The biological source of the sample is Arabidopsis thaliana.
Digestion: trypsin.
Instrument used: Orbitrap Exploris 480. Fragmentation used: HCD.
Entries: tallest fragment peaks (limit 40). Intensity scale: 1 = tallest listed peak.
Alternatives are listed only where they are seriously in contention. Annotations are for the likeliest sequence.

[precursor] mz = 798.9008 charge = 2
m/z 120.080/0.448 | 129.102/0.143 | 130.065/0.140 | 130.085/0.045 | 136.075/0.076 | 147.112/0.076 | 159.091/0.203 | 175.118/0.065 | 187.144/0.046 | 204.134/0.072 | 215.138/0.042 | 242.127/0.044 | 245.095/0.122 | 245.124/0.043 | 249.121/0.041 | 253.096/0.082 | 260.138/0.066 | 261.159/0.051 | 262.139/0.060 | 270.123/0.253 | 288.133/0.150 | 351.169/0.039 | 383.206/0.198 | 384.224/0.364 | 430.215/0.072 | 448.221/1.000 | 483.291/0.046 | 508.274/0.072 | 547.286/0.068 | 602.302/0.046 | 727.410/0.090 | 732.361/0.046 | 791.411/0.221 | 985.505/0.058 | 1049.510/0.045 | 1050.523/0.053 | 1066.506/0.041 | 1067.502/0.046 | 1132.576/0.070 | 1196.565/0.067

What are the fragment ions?
120.080 [imm. F] | 129.102 [y1-H2O] | 130.085 [y1-NH3] | 147.112 [y1] | 159.091 [imm. W] | 187.144 [int TL-CO] | 204.134 [y2] | 215.138 [int TL] | 245.095 [int PM[+15.9949]] | 260.138 [a2] | 261.159 [int LF] | 270.123 [b2-H2O] | 288.133 [b2] | 351.169 [y3] | 383.206 [b3-H2O] | 384.224 [y4-CH4SO] | 448.221 [y4] | 483.291 [y5-CH4SO] | 547.286 [y5] | 727.410 [y7-CH4SO] | 791.411 [y7] | 985.505 [y10-CH4SO] | 1049.510 [y10] | 1132.576 [y11-CH4SO] | 1196.565 [y11]

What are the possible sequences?
  WTLFGSNPFVPM[+15.9949]GK [99%]